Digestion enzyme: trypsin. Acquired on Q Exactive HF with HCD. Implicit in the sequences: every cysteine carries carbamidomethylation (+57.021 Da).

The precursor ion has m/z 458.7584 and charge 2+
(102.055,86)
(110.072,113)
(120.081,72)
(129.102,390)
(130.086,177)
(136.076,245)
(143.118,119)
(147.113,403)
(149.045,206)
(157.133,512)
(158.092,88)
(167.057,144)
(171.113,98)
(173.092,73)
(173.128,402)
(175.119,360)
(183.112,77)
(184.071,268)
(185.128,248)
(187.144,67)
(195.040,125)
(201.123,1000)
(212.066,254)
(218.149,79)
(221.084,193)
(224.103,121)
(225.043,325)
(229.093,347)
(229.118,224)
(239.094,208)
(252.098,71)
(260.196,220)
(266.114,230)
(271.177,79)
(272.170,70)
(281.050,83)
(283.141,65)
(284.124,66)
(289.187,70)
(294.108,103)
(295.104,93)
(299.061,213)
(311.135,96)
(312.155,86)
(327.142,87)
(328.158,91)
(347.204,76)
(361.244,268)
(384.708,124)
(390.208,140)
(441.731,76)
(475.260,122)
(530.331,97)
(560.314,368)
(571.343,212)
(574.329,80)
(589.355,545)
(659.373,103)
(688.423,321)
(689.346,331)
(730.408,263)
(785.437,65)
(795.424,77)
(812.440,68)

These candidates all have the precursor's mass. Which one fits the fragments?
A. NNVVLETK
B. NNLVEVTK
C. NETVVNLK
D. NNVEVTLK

(D)
b and y ion matches: 5 for A, 3 for B, 2 for C and 7 for D.

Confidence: high
Identified fragments: 147.113 -> y1 | 260.196 -> y2 | 361.244 -> y3 | 589.355 -> y5 | 688.423 -> y6 | 229.093 -> b2 | 328.158 -> b3 | 129.102 -> y1-H2O | 130.086 -> y1-NH3 | 571.343 -> y5-H2O | 785.437 -> y7-NH3 | 212.066 -> b2-NH3 | 311.135 -> b3-NH3 | 102.055 -> E immonium